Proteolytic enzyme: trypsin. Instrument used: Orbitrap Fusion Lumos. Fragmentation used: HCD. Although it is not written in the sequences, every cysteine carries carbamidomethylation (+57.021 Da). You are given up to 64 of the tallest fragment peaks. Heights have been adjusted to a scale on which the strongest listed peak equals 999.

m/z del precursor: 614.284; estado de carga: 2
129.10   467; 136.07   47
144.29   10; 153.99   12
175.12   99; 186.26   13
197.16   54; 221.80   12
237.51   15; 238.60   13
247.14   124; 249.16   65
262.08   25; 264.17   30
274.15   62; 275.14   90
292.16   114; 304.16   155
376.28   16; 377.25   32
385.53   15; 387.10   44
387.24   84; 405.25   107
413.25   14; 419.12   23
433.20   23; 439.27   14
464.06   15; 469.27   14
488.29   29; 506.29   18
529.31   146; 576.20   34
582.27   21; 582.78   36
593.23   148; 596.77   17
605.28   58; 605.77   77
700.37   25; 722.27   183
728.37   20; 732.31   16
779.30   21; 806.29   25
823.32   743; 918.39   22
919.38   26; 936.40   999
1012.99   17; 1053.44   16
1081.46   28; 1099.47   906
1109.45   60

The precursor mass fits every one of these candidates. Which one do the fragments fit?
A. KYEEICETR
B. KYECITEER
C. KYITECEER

Choice C (KYITECEER). Number of matched b and y ions: 5 for A, 7 for B and 11 for C.

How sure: very strong, 99%
Annotation: y1 (175.12) | y2 (304.16) | y3 (433.20) | y4 (593.23) | y5 (722.27) | y6 (823.32) | y7 (936.40) | y8 (1099.47) | b2 (292.16) | b3 (405.25) | b4 (506.29) | y4-NH3 (576.20) | y6-NH3 (806.29) | y7-H2O (918.39) | y7-NH3 (919.38) | y8-H2O (1081.46) | b2-H2O (274.15) | b2-NH3 (275.14) | b3-H2O (387.24) | b4-H2O (488.29) | a2 (264.17) | a3 (377.25) | parent-H2O++ (605.28) | parent-NH3++ (605.77) | int ECE (419.12) | immonium Y (136.07)